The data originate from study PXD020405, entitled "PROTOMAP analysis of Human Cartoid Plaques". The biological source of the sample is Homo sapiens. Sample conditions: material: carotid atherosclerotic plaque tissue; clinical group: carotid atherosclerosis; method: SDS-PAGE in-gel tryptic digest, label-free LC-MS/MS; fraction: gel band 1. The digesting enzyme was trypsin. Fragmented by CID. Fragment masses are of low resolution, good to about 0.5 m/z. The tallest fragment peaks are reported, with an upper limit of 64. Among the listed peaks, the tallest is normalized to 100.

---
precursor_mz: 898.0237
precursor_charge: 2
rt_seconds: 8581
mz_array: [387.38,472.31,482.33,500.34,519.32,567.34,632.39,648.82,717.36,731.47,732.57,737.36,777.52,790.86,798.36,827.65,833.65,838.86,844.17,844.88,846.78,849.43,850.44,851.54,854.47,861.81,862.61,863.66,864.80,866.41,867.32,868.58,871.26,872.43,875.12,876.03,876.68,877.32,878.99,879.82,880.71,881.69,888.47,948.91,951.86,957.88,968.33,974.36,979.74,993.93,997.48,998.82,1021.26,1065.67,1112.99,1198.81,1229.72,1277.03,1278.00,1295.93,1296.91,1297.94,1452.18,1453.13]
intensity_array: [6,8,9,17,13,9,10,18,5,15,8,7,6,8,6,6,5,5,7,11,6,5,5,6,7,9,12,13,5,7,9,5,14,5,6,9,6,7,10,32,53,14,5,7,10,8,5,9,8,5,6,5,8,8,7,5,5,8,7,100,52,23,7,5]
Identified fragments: 519.32 is y_4, 632.39 is y_5 +L, 731.47 is y_6 +V, 844.88 is y_7 +I, 957.88 is y_8 +L, 1198.81 is y_10 +QL, 1295.93 is y_11 +P, 648.82 is y_11++, 500.34 is b_5, 951.86 is b_9, 1277.03 is b_12 +IVL, 827.65 is y_7-NH3, 482.33 is b_5-H2O, 472.31 is a_5, 732.57 is y_6 M+1, 1296.91 is y_11 M+1
Sequences that fit:
- ITEGVPQLLIVLTAD[Carbamidomethyl]R: 70%